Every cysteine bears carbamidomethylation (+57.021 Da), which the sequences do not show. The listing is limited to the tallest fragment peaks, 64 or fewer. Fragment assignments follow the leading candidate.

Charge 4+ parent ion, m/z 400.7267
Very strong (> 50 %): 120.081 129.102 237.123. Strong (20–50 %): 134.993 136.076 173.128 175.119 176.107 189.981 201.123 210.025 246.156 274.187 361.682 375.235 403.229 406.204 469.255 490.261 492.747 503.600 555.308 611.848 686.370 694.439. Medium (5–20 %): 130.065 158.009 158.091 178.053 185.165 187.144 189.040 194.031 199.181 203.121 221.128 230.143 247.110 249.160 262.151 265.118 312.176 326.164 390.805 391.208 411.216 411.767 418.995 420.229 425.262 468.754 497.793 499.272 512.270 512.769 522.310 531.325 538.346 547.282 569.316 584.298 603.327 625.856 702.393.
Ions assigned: [(175.119, "y1"), (312.176, "y2"), (425.262, "y3"), (538.346, "y4"), (694.439, "y6"), (411.767, "y7++"), (497.793, "y9++"), (555.308, "y10++"), (611.848, "y11++"), (158.091, "y1-NH3"), (187.144, "a2"), (136.076, "imm. Y")]
First choice: ITYIDGDKGVLLHR (prob. 99%)
Chemical formula: C72H118N20O21
Precursor error: -0.2 ppm
Cleavages seen: 9 of 13
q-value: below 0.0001
Source protein: Citrate synthase (gltA, P14165)
Protein positions: 57-70
Measured neutral mass: 1598.878 Da
Residues the ladder does not order: I1-Y3, G6-D7, G9-V10

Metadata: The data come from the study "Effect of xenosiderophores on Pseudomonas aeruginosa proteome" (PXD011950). Derived from Pseudomonas aeruginosa PAO1. The proteins underwent trypsin digestion. Spectrometer: Q Exactive.